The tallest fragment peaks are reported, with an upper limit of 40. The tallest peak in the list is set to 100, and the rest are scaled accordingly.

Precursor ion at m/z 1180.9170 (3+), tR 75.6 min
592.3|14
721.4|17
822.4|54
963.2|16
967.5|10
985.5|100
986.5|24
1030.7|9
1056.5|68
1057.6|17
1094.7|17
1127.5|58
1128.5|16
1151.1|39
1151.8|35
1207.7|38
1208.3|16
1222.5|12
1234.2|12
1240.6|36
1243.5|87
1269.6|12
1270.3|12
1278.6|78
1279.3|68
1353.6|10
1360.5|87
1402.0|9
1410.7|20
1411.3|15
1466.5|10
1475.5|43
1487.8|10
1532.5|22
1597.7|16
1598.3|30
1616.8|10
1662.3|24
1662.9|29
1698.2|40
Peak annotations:
- 592.3: y5+
- 721.4: y6+
- 822.4: y7+
- 985.5: y8+
- 1056.5: y9+
- 1127.5: y10+
- 1240.6: y11+
- 1353.6: y12+
- 963.2: y18++
- 1487.8: b13+
- 1616.8: b14+
- 1030.7: b19++
- 1094.7: b20++
- 1151.1: b21++
- 1207.7: b22++
- 1243.5: b23++
- 1360.5: b25++
- 1410.7: b26++
- 1475.5: b27++
- 1532.5: b28++
- 1597.7: b29++
- 1662.3: b30++
- 1698.2: b31++
- 1222.5: y11-H2O+
- 1234.2: b23-H2O++
- 1402.0: b26-H2O++
- 1466.5: b27-H2O++
- 1269.6: y23-H2O++ or b24-H2O++
- 1278.6: y23++ or b24++
- 986.5: y8+ isotope
- 1057.6: y9+ isotope
- 1128.5: y10+ isotope
Proposed peptide: ILVISDSKEPEYLEGEGAEQILAAYTENMEAK (confident, 99%)
PTMs: none; Calculated monoisotopic mass: 3539.7229 Da; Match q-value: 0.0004; Neutral mass: 3539.729 Da

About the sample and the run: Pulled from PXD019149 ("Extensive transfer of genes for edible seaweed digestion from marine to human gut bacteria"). The sample analysed here came from Bacteroides thetaiotaomicron. Experimental condition: strain: 3731. Protein cleavage by trypsin. MS instrument: LTQ Orbitrap Classic | fragmentation: CID. Expect fragment mass errors of up to 0.5 m/z.